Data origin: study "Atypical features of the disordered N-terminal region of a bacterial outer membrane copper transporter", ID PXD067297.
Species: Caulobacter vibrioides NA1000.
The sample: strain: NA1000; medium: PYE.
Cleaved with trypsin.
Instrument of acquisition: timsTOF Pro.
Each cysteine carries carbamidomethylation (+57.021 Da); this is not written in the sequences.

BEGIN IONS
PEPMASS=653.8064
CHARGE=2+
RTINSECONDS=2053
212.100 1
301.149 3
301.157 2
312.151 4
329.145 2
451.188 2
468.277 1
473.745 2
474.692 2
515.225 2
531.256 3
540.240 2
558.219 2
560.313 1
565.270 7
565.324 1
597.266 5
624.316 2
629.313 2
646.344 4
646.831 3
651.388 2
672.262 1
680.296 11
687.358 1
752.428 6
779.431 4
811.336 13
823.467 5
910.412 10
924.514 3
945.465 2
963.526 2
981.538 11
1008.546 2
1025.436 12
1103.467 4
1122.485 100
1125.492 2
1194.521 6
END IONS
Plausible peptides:
1. LAPDVMDNFER - high
Formula: C56H87N15O19S
Calculated monoisotopic mass: 1305.6023 Da
Precursor mass error: -3.1 ppm
Matched intensity: 65%
Cleavages seen: 7 of 10
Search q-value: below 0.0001
From protein: Tim44-like domain protein (CCNA_03857, A0A0H3CE89)
Residues: 102-112
Residues whose order the peaks leave open: N8-R11
Marked peaks: y9 1122.485, y6 811.336, y8 1025.436, y5 680.296, y7 910.412, y4 565.270, y10^2+ 597.266, internal-PDVMD 558.219, internal-PDVMDN 672.262